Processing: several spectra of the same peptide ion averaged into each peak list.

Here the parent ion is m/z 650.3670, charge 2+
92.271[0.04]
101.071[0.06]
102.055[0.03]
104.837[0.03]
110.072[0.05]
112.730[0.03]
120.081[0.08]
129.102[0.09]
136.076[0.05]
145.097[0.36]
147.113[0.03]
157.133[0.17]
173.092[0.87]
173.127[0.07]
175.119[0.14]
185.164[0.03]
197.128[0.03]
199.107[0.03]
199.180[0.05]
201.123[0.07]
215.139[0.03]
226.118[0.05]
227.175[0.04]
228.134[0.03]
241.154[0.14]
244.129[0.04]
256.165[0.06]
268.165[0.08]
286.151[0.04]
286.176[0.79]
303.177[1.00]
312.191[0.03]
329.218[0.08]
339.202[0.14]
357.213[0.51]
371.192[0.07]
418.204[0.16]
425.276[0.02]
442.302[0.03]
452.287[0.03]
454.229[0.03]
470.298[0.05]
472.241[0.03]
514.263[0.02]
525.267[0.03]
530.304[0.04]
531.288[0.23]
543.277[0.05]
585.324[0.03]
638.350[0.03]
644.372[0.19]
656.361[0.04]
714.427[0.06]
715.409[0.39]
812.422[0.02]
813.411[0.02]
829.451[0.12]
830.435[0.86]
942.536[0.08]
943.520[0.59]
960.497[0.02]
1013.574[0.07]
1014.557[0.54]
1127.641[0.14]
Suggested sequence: TALAIDAIIN(deam)QR (prob. 99%)
Mods: deamidation on N10
Molecular formula: C56H98N16O19
Matched intensity: 82%
Bond coverage: 10 of 11
Residues whose order the peaks leave open: T1-A2
Fragment assignments: 101.071 -> immonium Q; 145.097 -> a2; 173.092 -> b2; 175.119 -> y1; 199.180 -> int(II-CO); 227.175 -> int(II); 256.165 -> int(ALA); 268.165 -> b3-H2O; 286.151 -> y2-NH3; 286.176 -> b3; 303.177 -> y2; 329.218 -> a4; 339.202 -> b4-H2O; 357.213 -> b4; 371.192 -> int(AIDA); 418.204 -> y3; 442.302 -> a5; 452.287 -> b5-H2O; 470.298 -> b5; 514.263 -> y4-NH3; 531.288 -> y4; 585.324 -> b6; 638.350 -> b7-H2O; 644.372 -> y5; 656.361 -> b7; 715.409 -> y6; 812.422 -> y7-H2O; 813.411 -> y7-NH3; 830.435 -> y7; 943.520 -> y8; 1014.557 -> y9; 1127.641 -> y10

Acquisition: Origin (species): Escherichia coli. Fragmentation: HCD.